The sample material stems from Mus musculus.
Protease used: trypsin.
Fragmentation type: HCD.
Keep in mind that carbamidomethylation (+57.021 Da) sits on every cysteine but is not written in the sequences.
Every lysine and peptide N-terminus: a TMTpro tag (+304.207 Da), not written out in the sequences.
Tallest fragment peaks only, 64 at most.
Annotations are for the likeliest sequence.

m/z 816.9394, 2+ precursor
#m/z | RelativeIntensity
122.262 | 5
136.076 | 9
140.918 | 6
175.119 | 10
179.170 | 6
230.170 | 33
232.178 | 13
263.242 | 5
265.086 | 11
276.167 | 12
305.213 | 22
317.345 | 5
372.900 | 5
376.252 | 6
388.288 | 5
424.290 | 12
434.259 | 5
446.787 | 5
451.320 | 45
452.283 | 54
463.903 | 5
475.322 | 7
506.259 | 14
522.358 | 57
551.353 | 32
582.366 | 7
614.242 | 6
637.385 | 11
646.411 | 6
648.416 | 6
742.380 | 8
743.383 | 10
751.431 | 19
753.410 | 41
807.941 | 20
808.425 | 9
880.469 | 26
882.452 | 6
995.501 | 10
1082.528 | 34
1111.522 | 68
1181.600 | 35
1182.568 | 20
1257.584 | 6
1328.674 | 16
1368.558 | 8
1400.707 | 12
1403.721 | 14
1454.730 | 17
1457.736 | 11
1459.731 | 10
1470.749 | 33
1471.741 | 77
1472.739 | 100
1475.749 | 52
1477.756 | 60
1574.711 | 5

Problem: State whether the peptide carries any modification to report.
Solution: No.

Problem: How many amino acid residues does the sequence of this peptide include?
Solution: 9 amino acid residues.

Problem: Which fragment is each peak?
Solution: 451.320 y(1) +K | 522.358 y(2) +A | 637.385 y(3) +D | 751.431 y(4) +N | 880.469 y(5) +E | 995.501 y(6) +D | 1082.528 y(7) +S | 1181.600 y(8) +V | 452.283 b(1) +F | 551.353 b(2) +V | 753.410 b(4) +SD | 882.452 b(5) +E | 1111.522 b(7) +ND | 1182.568 b(8) +A | 424.290 a(1) | 807.941 parent-H2O^2 | 808.425 parent-NH3^2 | 305.213 whole tag

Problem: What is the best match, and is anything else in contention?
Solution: FVSDENDAK - 99%

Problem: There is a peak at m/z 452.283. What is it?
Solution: mz=452.283; ion=b(1); description=the first residue (F), charge 1+

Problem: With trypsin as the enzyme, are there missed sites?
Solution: None.